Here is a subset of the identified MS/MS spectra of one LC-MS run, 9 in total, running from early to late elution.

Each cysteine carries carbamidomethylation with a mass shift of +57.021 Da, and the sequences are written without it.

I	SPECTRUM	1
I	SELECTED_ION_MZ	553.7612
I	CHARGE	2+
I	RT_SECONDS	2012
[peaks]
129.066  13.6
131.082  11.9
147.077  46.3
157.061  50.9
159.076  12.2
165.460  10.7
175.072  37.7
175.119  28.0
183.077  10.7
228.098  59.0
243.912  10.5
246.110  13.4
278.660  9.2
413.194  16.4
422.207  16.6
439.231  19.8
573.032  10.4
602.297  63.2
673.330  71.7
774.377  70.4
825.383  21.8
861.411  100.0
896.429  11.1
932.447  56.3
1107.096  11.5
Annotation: int. SA-CO at 131.082, a2 at 147.077, b2-H2O at 157.061, int. SA at 159.076, b2 at 175.072, y1 at 175.119, b3-H2O at 228.098, b3 at 246.110, y3-NH3 at 422.207, y3 at 439.231, y4 at 602.297, y5 at 673.330, y6 at 774.377, y7 at 861.411, y8 at 932.447
Putative peptide: SSASTAYYTR, high
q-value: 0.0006
Observed mass: 1105.508 Da
Stretches of unproven order: Y8-T9

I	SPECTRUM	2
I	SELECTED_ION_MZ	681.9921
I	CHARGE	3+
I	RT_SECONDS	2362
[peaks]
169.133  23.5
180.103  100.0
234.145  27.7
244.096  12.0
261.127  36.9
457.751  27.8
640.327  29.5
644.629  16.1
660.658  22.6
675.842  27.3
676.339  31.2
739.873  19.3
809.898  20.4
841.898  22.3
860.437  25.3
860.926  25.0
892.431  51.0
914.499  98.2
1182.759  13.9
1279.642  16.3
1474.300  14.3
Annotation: y2 at 234.145, int. DQ at 244.096, b2 at 261.127, y9 2+ at 457.751, y14 2+ at 640.327, precursor-CH4SO 3+ at 660.658, y15 2+ at 675.842, y15 2+ isotope at 676.339, y16 2+ at 739.873, y18-CH4SO 2+ at 809.898, y18 2+ at 841.898, y19 2+ at 892.431, y9 at 914.499, y14 at 1279.642
Putative peptide: LM(+15.99)TGM(+15.99)QAGGGGHPGAVDQLSK, fairly high
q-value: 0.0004
Observed mass: 2042.954 Da
Stretches of unproven order: L1-M2, G4-M5, G8-H12, P13-L19, S20-K21

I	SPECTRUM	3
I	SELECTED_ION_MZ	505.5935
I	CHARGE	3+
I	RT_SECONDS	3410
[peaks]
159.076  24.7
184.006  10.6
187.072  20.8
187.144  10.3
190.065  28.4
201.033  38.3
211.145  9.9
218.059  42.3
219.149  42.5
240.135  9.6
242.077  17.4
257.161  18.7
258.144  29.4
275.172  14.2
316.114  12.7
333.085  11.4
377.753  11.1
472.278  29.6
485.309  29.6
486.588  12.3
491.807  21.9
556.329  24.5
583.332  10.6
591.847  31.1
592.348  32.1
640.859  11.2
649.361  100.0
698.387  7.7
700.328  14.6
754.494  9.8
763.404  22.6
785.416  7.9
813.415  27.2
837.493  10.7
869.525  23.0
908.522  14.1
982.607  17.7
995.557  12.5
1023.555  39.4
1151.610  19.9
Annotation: int. DA-CO at 159.076, int. DA at 187.072, a2 at 190.065, int. IP at 211.145, b2 at 218.059, y2-H2O at 257.161, y2-NH3 at 258.144, y2 at 275.172, int. DAE at 316.114, b3 at 333.085, y6 2+ at 377.753, y4 at 485.309, y12 3+ at 486.588, y8 2+ at 491.807, y9 2+ at 556.329, y10-NH3 2+ at 583.332, y10 2+ at 591.847, y10 2+ isotope at 592.348, y11 2+ at 649.361, y6 at 754.494, y7 at 869.525, y8 at 982.607
Putative peptide: GCDAEIDRIPLQK, high
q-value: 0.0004
Observed mass: 1513.759 Da
Stretches of unproven order: R8-I9, P10-L11, Q12-K13

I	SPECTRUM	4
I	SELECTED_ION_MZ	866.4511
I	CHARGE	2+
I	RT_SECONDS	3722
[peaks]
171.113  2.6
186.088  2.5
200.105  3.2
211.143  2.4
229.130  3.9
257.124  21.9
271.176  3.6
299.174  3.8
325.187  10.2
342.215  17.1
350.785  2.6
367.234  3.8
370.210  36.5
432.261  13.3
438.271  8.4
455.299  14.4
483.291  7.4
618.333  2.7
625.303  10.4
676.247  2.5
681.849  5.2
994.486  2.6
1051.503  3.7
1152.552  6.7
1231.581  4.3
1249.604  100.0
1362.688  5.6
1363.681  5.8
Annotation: b2 at 171.113, int. GGA at 186.088, int. GAA at 200.105, int. LP at 211.143, int. GGAA at 257.124, y2-NH3 at 271.176, b4 at 299.174, a5 at 342.215, b5 at 370.210, y4 at 432.261, a6 at 455.299, b6 at 483.291, y13 2+ at 625.303, y14 2+ at 681.849, y10 at 994.486, y11 at 1051.503, y12 at 1152.552, y13-H2O at 1231.581, y13 at 1249.604, y14 at 1362.688, y14 isotope at 1363.681
Putative peptide: IGGAALPTGSSTTADGSLR, fairly high
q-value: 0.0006
Observed mass: 1730.888 Da
Stretches of unproven order: I1-G2, G3-A4, S10-D15, G16-R19

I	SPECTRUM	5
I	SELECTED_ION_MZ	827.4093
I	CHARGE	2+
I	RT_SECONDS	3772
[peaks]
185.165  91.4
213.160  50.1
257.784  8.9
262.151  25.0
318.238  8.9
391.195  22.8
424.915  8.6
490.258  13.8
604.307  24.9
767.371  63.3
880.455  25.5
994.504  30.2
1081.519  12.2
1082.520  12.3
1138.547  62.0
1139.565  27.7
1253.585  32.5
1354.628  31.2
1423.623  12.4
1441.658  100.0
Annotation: a2 at 185.165, b2 at 213.160, y2 at 262.151, y3 at 391.195, y4 at 490.258, y5 at 604.307, y6 at 767.371, y7 at 880.455, y8 at 994.504, y10 at 1138.547, y11 at 1253.585, y12 at 1354.628, y13 at 1441.658
Putative peptide: IVSTDGSNIYNVESR, high
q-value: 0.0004
Observed mass: 1652.804 Da
Stretches of unproven order: I1-V2, G6-S7, S14-R15

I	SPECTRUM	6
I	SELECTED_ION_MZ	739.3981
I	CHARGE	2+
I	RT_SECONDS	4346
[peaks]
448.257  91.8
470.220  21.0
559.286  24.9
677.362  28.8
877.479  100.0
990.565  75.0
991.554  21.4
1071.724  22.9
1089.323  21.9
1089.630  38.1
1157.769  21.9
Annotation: y4 at 448.257, b5-H2O at 470.220, y5-NH3 at 559.286, y6 at 677.362, y8 at 877.479, y9 at 990.565, y10 at 1089.630
Putative peptide: ETGTVLTVTQPGFK, fairly high
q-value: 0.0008
Observed mass: 1476.782 Da
Stretches of unproven order: E1-T4, T7-V8, T9-Q10, P11-K14

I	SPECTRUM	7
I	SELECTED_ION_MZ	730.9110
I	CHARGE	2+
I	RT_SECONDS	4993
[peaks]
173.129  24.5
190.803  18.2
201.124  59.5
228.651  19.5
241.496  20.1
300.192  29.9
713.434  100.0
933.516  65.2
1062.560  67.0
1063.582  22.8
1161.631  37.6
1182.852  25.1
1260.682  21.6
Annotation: a2 at 173.129, b2 at 201.124, b3 at 300.192, y7 at 713.434, y9 at 933.516, y10 at 1062.560, y11 at 1161.631
Putative peptide: SLVVEGYPVSGVVR, fairly high
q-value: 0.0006
Observed mass: 1459.807 Da
Stretches of unproven order: S1-L2, G6-Y7, P8-R14

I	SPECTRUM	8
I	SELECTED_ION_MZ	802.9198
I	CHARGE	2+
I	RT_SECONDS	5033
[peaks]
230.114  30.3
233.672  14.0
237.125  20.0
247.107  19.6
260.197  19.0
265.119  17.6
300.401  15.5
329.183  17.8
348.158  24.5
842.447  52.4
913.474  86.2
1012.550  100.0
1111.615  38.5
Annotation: int. TQ at 230.114, a2 at 237.125, b2-H2O at 247.107, y2 at 260.197, b2 at 265.119, int. TQV at 329.183, b3-H2O at 348.158, y7 at 842.447, y8 at 913.474, y9 at 1012.550, y10 at 1111.615
Putative peptide: YTTQVVAGTNYFLK, fairly high
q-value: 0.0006
Observed mass: 1603.825 Da
Stretches of unproven order: Y1-T2, T3-Q4, G8-F12, L13-K14

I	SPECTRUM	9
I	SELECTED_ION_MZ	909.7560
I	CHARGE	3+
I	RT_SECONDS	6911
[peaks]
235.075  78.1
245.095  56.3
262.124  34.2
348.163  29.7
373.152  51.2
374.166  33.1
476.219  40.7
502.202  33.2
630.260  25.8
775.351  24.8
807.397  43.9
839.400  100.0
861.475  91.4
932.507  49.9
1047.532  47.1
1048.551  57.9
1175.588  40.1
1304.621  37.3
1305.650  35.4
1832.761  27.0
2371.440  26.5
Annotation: b2 at 235.075, int. PM(+15.99) at 245.095, b3 at 348.163, int. PM(+15.99)Q at 373.152, b4 at 476.219, b7 at 775.351, y7 at 861.475, y8 at 932.507, y9 at 1047.532, y10 at 1175.588, y11 at 1304.621
Putative peptide: SM(+15.99)IQLDAFEPM(+15.99)QEQDAPFEEVLK, fairly high
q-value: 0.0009
Observed mass: 2726.246 Da
Stretches of unproven order: S1-M2, L5-A7, F8-Q12, P17-K23

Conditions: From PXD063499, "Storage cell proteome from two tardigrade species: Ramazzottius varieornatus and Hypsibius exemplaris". The study covers Ramazzottius varieornatus and Hypsibius exemplaris. Two tardigrade species with different desiccation tolerance were compared by proteomics of their isolated storage cells, aiming to identify protein differences that could explain the tolerance disparity. Storage cells were isolated from starved adult animals of each species. Storage cells from 100 starved adults per replicate isolated in HBSS, filtered (35 µm), processed with iST kit (lysis, trypsin digestion); nanoLC C18 120 min gradient, Orbitrap Exploris 480 with FAIMS (CV -45/-60), DDA HCD. Experimental condition: material: storage cells; treatment: starved 48 h. Protease for the digest: trypsin. The instrument in this experiment was Orbitrap Exploris 480; ions were fragmented by HCD.